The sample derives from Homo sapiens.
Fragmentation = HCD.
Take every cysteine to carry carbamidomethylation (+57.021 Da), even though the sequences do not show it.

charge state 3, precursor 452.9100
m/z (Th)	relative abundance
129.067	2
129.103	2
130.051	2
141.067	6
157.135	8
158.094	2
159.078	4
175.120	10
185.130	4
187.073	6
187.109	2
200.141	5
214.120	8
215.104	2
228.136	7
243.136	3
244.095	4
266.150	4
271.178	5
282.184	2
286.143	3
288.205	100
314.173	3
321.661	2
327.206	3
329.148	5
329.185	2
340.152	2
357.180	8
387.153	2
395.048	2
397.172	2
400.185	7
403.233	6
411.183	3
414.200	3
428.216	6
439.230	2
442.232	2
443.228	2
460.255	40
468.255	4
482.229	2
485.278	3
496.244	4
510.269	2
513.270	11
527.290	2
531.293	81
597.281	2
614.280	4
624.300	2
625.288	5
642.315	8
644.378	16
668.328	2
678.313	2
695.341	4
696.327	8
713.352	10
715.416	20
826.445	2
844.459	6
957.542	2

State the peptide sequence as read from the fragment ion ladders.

The precursor ion (m/z 452.9100, charge 3+) has a neutral mass of 1355.708 Da.

Here is the y series, read from the C-terminus and starting from water plus a proton (19.018):
y1 175.120: +156.102 = R
y2 288.205: +113.085 = L/I
y3 403.233: +115.028 = D
y4 460.255: +57.022 = G
y5 531.293: +71.038 = A
y6 644.378: +113.085 = L/I
y7 715.416: +71.038 = A
y8 844.459: +129.043 = E
y9 957.542: +113.083 = L/I
Delta mass, final y ion to intact peptide (MH+): 399.17 = an unread stretch

b ions in order from the N-terminus, measured from a proton (1.007):
b ion 187.073: +186.066 = a mass that would fit W, or A + D, or E + G
b ion 286.143: +99.070 = V
b ion 400.185: +114.042 = N
b ion 513.270: +113.085 = L/I
b ion 642.315: +129.045 = E
b ion 713.352: +71.037 = A
b ion 826.445: +113.093 = L/I

What the steps support is {186.066}VNLEALAGDLR; they leave the rest open. L = Leu or Ile.

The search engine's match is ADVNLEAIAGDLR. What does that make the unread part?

Gap 186.066 -> AD (186.064)
Calculated mass 1355.704 Da; observed 1355.708 Da.

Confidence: 90%
Annotated peaks: 129.067 -> int(AG) | 157.135 -> int(AI-CO) | 158.094 -> y1-NH3 | 159.078 -> a2 | 175.120 -> y1 | 185.130 -> int(AI) | 187.073 -> b2 | 187.109 -> int(DV-CO) | 200.141 -> int(NL-CO) | 214.120 -> int(VN) | 215.104 -> int(DV) | 228.136 -> int(NL) | 243.136 -> int(LE) | 244.095 -> int(AGD) | 266.150 -> y5++ | 271.178 -> y2-NH3 | 286.143 -> b3 | 288.205 -> y2 | 314.173 -> int(LEA) | 327.206 -> int(VNL) | 329.148 -> int(DVN) | 357.180 -> int(NLE) | 400.185 -> b4 | 403.233 -> y3 | 428.216 -> int(NLEA) | 442.232 -> int(DVNL) | 443.228 -> y4-NH3 | 460.255 -> y4 | 485.278 -> a5 | 496.244 -> b5-NH3 | 513.270 -> b5 | 527.290 -> y10-H2O++ | 531.293 -> y5 | 624.300 -> b6-H2O | 625.288 -> b6-NH3 | 642.315 -> b6 | 644.378 -> y6 | 695.341 -> b7-H2O | 696.327 -> b7-NH3 | 713.352 -> b7 | 715.416 -> y7 | 826.445 -> b8 | 844.459 -> y8 | 957.542 -> y9